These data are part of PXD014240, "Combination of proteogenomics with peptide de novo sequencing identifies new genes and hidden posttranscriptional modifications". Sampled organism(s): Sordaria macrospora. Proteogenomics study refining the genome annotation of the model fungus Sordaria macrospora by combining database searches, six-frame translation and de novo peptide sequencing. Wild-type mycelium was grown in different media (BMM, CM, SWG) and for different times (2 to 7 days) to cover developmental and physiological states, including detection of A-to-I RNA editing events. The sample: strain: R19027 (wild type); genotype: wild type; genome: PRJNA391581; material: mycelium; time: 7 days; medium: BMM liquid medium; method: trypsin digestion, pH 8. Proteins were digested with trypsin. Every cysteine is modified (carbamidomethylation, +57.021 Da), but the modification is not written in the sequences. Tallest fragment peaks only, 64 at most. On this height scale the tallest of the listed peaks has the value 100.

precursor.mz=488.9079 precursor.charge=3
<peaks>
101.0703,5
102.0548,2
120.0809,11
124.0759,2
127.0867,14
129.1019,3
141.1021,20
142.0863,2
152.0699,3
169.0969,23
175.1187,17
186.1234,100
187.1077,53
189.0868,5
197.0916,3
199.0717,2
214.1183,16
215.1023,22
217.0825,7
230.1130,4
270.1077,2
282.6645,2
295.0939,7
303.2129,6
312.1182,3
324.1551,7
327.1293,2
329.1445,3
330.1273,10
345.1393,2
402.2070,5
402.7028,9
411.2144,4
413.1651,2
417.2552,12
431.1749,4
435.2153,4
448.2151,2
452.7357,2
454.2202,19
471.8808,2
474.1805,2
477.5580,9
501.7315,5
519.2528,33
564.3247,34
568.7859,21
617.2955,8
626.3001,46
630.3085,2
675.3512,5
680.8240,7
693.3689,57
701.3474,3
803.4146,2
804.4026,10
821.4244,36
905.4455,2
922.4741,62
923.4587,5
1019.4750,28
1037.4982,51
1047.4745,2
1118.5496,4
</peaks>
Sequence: NVDVDTQEFNKR (0.99)
Calculated mass: 1463.7005 Da; Precursor error: +1.0 ppm; Source protein: Putative lipoate-protein ligase A (SMACR_04157, A0A8S8ZR81); Residues: 252-263; Order not shown by the fragments: N1-V2
Identified fragments: 101.0703 imm. Q; 102.0548 imm. E; 120.0809 imm. F; 175.1187 y1; 186.1234 a2; 187.1077 internal-VD-CO; 189.0868 internal-DT-CO; 197.0916 b2-NH3; 199.0717 internal-DT-H2O; 214.1183 b2; 215.1023 internal-VD; 217.0825 internal-DT; 230.1130 internal-TQ; 282.6645 y4++; 303.2129 y2; 312.1182 b3-NH3; 327.1293 internal-DTQ-H2O; 329.1445 b3; 330.1273 internal-DVD; 345.1393 internal-DTQ; 402.2070 y6-H2O++; 402.7028 y6-NH3++; 411.2144 y6++; 417.2552 y3; 431.1749 internal-DVDT; 452.7357 y7-H2O++; 474.1805 internal-DTQE; 519.2528 y8++; 564.3247 y4; 568.7859 y9++; 617.2955 y10-H2O++; 626.3001 y10++; 675.3512 y5-H2O; 693.3689 y5; 803.4146 y6-H2O; 804.4026 y6-NH3; 821.4244 y6; 905.4455 y7-NH3; 922.4741 y7; 1037.4982 y8; 1118.5496 y9-H2O